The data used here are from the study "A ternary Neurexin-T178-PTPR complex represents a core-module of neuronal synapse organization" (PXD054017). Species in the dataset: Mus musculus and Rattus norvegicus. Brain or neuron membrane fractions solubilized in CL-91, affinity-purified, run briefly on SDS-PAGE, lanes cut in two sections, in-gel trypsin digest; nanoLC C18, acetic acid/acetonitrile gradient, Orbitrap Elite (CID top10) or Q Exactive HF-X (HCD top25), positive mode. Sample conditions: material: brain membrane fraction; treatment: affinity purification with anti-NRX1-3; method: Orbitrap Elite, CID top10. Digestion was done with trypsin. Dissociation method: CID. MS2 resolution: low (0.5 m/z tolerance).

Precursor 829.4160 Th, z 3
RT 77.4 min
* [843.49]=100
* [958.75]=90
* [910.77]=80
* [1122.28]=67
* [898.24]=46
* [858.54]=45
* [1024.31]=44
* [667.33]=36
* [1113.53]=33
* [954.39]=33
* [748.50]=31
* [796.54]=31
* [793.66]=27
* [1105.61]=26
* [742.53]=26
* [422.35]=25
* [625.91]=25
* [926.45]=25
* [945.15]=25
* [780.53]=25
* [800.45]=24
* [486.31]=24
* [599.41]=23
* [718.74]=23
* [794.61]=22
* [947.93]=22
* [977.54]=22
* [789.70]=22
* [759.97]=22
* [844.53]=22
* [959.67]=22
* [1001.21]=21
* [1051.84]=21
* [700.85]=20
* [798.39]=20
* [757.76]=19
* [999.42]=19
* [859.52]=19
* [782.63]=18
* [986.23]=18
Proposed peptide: (+27.99)-QSPVNIETSHM(+15.99)IFDPFLTPLR - 80%; else QS(+27.99)PVNIETSHM(+15.99)IFDPFLTPLR - 5%
Positional isomers that this scan does not fully resolve.
Observed mass: 2485.226 Da
Fragment assignments (best match):
y7	843.49
y15^2	910.77
y19^2	1122.28
y17^2	1024.31
b6	667.33
y19^3	748.50
y9	1105.61
y7^2 or b4-H2O	422.35
b11-H2O^2	625.91
y4	486.31
y5	599.41
y7+i	844.53
b17^2	1001.21
b18^2	1051.84